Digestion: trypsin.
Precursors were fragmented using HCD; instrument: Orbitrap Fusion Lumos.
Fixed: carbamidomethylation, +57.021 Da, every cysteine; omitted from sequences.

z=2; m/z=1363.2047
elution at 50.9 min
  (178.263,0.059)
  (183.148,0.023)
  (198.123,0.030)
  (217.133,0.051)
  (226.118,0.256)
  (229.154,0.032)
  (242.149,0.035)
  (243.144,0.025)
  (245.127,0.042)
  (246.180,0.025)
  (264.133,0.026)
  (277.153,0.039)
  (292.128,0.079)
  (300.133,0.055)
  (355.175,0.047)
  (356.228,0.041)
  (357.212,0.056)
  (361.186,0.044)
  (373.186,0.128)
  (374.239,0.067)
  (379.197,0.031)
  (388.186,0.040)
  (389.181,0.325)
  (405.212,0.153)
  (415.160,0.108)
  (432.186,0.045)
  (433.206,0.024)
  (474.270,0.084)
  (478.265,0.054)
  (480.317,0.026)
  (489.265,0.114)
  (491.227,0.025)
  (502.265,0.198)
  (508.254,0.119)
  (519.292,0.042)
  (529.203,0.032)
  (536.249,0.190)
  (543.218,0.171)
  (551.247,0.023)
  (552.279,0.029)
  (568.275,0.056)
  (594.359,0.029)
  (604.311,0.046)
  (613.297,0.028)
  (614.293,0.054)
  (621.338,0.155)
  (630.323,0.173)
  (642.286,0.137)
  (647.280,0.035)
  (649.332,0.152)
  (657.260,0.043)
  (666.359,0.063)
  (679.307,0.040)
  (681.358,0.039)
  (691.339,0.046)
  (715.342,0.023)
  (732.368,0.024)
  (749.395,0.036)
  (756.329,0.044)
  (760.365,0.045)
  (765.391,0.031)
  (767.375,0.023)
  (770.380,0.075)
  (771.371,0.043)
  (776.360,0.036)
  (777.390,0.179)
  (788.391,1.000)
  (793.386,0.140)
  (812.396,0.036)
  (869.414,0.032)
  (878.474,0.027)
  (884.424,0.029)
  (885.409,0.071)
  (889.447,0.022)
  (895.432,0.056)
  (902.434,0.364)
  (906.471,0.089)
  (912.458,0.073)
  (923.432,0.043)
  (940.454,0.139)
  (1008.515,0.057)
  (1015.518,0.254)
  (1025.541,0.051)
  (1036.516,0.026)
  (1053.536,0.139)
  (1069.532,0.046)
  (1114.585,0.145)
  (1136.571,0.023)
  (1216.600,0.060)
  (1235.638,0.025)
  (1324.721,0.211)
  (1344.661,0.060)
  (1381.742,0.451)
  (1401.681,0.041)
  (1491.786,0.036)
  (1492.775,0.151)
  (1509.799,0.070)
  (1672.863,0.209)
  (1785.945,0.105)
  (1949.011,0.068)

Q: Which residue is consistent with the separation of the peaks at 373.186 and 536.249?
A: The step is 163.063; tyrosine (Y) has residue mass 163.063 and matches it.

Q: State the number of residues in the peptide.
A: Its length is 22 residues.

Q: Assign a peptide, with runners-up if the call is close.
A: FPQYLQYLYQGPIVLNPW[+15.9949]DQVK
Match probability: 90%

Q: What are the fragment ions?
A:
internal PQ-CO: 198.123
a2: 217.133
internal PQ: 226.118
y2-NH3: 229.154
internal LQ: 242.149
b2: 245.127
y2: 246.180
internal QY-CO: 264.133
internal YL: 277.153
internal QY: 292.128
internal PW[+15.9949]: 300.133
b3-H2O: 355.175
y3-H2O: 356.228
y3-NH3: 357.212
b3: 373.186
y3: 374.239
internal PQY: 389.181
internal QYL: 405.212
internal PW[+15.9949]D: 415.160
y4: 489.265
internal PQYL: 502.265
a4: 508.254
internal NPW[+15.9949]D: 529.203
b4: 536.249
internal PW[+15.9949]DQ: 543.218
internal YLQY: 568.275
a5: 621.338
internal PQYLQ: 630.323
internal PW[+15.9949]DQV: 642.286
b5: 649.332
y5: 691.339
a6: 749.395
b6-NH3: 760.365
y6-H2O: 770.380
y6-NH3: 771.371
b6: 777.390
y6: 788.391
internal PQYLQY: 793.386
y7-H2O: 884.424
y7-NH3: 885.409
y7: 902.434
a7: 912.458
b7-NH3: 923.432
b7: 940.454
y8: 1015.518
a8: 1025.541
b8-NH3: 1036.516
b8: 1053.536
y9: 1114.585
b9: 1216.600
y11: 1324.721
b10: 1344.661
y12: 1381.742
b11: 1401.681
y13-H2O: 1491.786
y13-NH3: 1492.775
y13: 1509.799
y14: 1672.863
y15: 1785.945
y16: 1949.011

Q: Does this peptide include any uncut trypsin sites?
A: Zero.

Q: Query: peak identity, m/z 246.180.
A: The signal at m/z 246.180 is annotated y2: the last 2 residues (VK), charge 1+.